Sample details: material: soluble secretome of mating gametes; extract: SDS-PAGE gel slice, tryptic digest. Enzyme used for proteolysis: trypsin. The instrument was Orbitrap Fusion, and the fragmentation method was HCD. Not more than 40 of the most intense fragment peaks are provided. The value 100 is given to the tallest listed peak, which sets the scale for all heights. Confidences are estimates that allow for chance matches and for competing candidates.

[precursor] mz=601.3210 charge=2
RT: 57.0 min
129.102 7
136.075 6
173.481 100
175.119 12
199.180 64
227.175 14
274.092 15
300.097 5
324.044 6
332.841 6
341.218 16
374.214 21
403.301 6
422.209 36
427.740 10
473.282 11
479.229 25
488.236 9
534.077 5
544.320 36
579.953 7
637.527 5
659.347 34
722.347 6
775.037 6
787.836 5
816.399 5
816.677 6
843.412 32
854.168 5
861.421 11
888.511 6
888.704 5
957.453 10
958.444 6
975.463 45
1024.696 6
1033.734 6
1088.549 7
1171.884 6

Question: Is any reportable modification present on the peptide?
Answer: Yes, oxidation on W4.

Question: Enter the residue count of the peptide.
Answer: The peptide has 10 residues.

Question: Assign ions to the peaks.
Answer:
175.119,y1
374.214,y3
473.282,y4
544.320,y5
659.347,y6
861.421,y7
975.463,y8
488.236,y8(2+)
1088.549,y9
227.175,b2
341.218,b3
843.412,y7-H2O
422.209,y7-H2O(2+)
957.453,y8-H2O
958.444,y8-NH3
479.229,y8-H2O(2+)
199.180,a2

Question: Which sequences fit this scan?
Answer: LINW(ox)DAVAQR (prob. 0.90)

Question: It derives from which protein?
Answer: Superoxide dismutase (Q42683), residues 219 to 228 (not unique: other genes encoding it, 1).